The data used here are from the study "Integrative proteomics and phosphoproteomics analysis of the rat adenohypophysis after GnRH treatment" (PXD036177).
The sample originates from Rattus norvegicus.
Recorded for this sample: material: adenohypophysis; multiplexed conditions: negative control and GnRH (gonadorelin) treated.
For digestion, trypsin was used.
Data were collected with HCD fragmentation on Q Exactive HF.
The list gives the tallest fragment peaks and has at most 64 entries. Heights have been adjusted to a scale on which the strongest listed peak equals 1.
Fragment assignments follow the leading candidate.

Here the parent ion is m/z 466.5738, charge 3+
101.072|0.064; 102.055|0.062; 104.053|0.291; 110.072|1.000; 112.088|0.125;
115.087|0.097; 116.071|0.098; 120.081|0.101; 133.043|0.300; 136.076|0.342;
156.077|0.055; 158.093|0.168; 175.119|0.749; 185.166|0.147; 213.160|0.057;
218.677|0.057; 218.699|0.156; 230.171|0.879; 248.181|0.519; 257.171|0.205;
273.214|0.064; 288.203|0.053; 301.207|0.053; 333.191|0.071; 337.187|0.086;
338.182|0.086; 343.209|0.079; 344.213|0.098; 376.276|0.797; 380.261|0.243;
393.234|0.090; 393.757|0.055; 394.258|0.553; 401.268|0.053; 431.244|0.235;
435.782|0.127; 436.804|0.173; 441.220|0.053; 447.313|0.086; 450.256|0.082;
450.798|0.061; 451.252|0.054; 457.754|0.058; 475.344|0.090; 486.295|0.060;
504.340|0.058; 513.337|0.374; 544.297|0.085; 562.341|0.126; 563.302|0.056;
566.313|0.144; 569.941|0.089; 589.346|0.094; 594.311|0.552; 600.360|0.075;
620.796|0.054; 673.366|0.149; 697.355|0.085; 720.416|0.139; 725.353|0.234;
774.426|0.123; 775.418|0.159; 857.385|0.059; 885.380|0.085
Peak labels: 376.28 = y1, 513.34 = y2, 257.17 = y2++, 673.37 = y3, 337.19 = y3++, 344.21 = b2, 431.24 = b3, 594.31 = b4, 725.35 = b5, 885.38 = b6, 566.31 = a4, 697.36 = a5, 857.39 = a6, 104.05 = imm(M), 110.07 = imm(H), 133.04 = imm(C(cam)), 136.08 = imm(Y), 230.17 = cleaved tag
Match: [+229.1629]-GGSYMC[+57.0215]HK[+229.1629] - 99%
Elemental formula: C54[13C]8H98N14[15N]2O16S2
Error: -0.1 ppm
Explained intensity: 51%
Bonds covered: 6 of 7